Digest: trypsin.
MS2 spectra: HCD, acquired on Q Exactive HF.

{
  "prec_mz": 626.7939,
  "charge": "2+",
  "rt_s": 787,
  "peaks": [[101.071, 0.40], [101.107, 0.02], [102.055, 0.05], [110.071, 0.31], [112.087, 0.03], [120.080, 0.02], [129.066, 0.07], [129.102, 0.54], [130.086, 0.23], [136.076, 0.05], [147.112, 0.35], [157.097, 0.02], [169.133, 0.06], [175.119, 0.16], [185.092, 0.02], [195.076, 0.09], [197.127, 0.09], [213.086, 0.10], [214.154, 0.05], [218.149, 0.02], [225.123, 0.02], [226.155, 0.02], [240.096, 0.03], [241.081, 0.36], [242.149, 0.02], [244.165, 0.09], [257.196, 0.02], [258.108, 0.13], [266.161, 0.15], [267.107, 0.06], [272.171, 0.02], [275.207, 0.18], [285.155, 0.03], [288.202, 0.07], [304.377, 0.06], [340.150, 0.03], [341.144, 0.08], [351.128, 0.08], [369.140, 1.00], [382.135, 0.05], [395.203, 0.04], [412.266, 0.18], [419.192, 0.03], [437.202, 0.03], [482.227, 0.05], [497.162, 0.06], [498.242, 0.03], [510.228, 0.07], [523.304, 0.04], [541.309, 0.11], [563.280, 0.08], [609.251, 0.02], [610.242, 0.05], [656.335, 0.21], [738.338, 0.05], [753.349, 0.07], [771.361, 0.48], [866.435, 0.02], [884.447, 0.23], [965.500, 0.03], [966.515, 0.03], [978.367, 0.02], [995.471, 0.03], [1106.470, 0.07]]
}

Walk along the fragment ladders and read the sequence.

The precursor at m/z 626.7939, charge 2+, has a neutral mass of 1251.573 Da.

y series | from C-terminus | start H2O + H+ (19.018):
y1 147.112: +128.094 = K
y2 275.207: +128.095 = K
y3 412.266: +137.059 = H
y4 541.309: +129.043 = E
y5 656.335: +115.026 = D
y6 771.361: +115.026 = D
y7 884.447: +113.086 = L/I
Delta mass, final y ion to intact peptide (MH+): 368.13 = a stretch of undetermined residues

b series (read from the N-terminus; start 1.007, a proton):
b2 241.081: +240.074 = a gap that may be C + H (this step gives no order)
b3 369.140: +128.059 = Q
b4 482.227: +113.087 = L/I
b 978.367: +496.140 = a stretch of undetermined residues
b 1106.470: +128.103 = K
Step from the last b ion to MH+ less water: 128.10 = K

The steps fix [gap 240.074]QLDDEHKK, where a mass stands for residues that they leave open. Leu and Ile weigh the same, so both are written L.

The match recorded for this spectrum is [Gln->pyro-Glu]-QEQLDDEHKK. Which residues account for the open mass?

[Gln->pyro-Glu]-QE accounts for the 240.074 gap (calc. 240.075).
The peptide's calculated mass is 1251.573 Da.

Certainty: near certain
Identified fragments: immonium Q 101.071, immonium K 101.107, immonium E 102.055, immonium H 110.071, y1-H2O 129.102, y1-NH3 130.086, y1 147.112, a2 213.086, internal-QL-CO 214.154, internal-EQ-H2O 240.096, b2 241.081, internal-QL 242.149, y2-H2O 257.196, internal-EQ 258.108, internal-HK 266.161, internal-EH 267.107, y2 275.207, a3 341.144, b3-H2O 351.128, b3 369.140, internal-DEH 382.135, internal-EHK 395.203, y3 412.266, b4 482.227, internal-DDEH 497.162, y8-NH3²⁺ 498.242, internal-DEHK 510.228, y4-H2O 523.304, y4 541.309, y5 656.335, y6-H2O 753.349, y6 771.361, y7-H2O 866.435, y7 884.447, b8 978.367, y8-NH3 995.471, b9 1106.470